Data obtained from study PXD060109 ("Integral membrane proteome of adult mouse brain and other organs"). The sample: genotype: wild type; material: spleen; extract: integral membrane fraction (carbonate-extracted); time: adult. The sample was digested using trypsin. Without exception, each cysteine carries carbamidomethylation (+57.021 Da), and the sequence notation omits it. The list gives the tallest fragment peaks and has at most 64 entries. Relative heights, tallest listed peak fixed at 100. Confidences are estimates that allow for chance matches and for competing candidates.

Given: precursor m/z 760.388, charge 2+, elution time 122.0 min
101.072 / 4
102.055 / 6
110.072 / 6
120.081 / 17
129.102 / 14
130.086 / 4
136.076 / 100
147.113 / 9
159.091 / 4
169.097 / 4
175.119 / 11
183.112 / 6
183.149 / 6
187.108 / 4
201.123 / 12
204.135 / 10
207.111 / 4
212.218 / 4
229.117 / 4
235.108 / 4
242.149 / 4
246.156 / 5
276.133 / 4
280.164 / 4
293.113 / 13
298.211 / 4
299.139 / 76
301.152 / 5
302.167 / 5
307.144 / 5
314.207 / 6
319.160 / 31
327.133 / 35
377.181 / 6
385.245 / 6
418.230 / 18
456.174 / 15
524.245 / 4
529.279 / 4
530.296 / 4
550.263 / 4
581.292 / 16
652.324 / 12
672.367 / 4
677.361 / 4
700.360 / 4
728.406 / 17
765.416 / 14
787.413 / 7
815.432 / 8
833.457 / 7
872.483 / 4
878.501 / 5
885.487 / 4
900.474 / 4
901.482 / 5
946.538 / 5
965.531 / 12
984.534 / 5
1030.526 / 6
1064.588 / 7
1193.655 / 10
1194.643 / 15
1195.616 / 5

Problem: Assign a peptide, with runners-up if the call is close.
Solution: YYEVSLLAYVN[Deamidated]GK, 0.99

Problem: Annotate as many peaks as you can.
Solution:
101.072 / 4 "?"
102.055 / 6 "imm. E"
110.072 / 6 "?"
120.081 / 17 "?"
129.102 / 14 "y1-H2O+"
130.086 / 4 "y1-NH3+"
136.076 / 100 "imm. Y"
147.113 / 9 "y1+"
159.091 / 4 "?"
169.097 / 4 "?"
175.119 / 11 "?"
183.112 / 6 "internal SL-H2O"
183.149 / 6 "?"
187.108 / 4 "y2-NH3+"
201.123 / 12 "internal SL"
204.135 / 10 "y2+"
207.111 / 4 "internal AY-CO"
212.218 / 4 "?"
229.117 / 4 "internal EV"
235.108 / 4 "internal AY"
242.149 / 4 "?"
246.156 / 5 "?"
276.133 / 4 "?"
280.164 / 4 "?"
293.113 / 13 "internal YE"
298.211 / 4 "internal LLA"
299.139 / 76 "a2+"
301.152 / 5 "y3-H2O+"
302.167 / 5 "?"
307.144 / 5 "?"
314.207 / 6 "internal SLL"
319.160 / 31 "y3+"
327.133 / 35 "b2+"
377.181 / 6 "?"
385.245 / 6 "internal SLLA"
418.230 / 18 "y4+"
456.174 / 15 "b3+"
524.245 / 4 "?"
529.279 / 4 "?"
530.296 / 4 "?"
550.263 / 4 "?"
581.292 / 16 "y5+"
652.324 / 12 "y6+"
672.367 / 4 "?"
677.361 / 4 "?"
700.360 / 4 "?"
728.406 / 17 "?"
765.416 / 14 "y7+"
787.413 / 7 "?"
815.432 / 8 "?"
833.457 / 7 "?"
872.483 / 4 "?"
878.501 / 5 "y8+"
885.487 / 4 "?"
900.474 / 4 "?"
901.482 / 5 "?"
946.538 / 5 "?"
965.531 / 12 "y9+"
984.534 / 5 "?"
1030.526 / 6 "?"
1064.588 / 7 "y10+"
1193.655 / 10 "y11+"
1194.643 / 15 "?"
1195.616 / 5 "?"

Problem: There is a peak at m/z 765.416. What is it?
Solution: m/z 765.416 is due to y7+, that is, the last 7 residues (LAYVNGK), charge 1+.

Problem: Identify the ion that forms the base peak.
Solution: That peak, m/z 136.076, is imm. Y: the immonium ion of tyrosine.

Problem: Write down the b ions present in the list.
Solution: b2 and b3.

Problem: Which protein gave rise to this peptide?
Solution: Receptor-type tyrosine-protein phosphatase C (Ptprc, P06800), residues 443 to 455 (shared; other genes: 1).